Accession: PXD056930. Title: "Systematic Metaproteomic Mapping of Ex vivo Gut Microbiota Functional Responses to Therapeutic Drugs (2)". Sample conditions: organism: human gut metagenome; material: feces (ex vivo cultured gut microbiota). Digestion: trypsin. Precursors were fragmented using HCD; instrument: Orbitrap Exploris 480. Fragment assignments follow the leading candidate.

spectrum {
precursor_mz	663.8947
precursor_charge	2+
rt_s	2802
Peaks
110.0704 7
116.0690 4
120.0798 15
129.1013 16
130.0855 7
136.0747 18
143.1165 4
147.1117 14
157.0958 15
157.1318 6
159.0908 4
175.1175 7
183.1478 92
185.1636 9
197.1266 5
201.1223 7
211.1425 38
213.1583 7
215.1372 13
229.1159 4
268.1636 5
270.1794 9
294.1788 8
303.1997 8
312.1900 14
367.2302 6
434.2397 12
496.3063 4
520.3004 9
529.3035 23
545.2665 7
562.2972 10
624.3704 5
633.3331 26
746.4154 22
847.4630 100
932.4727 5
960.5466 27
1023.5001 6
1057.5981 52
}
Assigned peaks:
* 147.1117 = y1+ +K
* 303.1997 = y3+ +GV
* 434.2397 = y4+ +M
* 562.2972 = y5+ +Q
* 633.3331 = y6+ +A
* 746.4154 = y7+ +L
* 847.4630 = y8+ +T
* 960.5466 = y9+ +I
* 1057.5981 = y10+ +P
* 529.3035 = y10++
* 157.0958 = b2+ +VG
* 270.1794 = b3+ +L
* 367.2302 = b4+ +P
* 130.0855 = y1-NH3+
* 545.2665 = y5-NH3+
* 520.3004 = y10-H2O++
* 129.1013 = a2+
* 183.1478 = LP-CO internal
* 197.1266 = IT-H2O internal
* 211.1425 = LP internal
* 215.1372 = IT internal
* 268.1636 = GLP internal
* 294.1788 = PIT-H2O internal
* 312.1900 = PIT internal
* 496.3063 = PITLA internal
* 624.3704 = PITLAQ internal
Rank 1: VGLPITLAQMGVK
Confidence: confident
Modified residues: none
Calculated monoisotopic mass: 1325.7741 Da
Cleavages seen: 10 of 12
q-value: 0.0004
Order taken from the database: V1-G2, G11-V12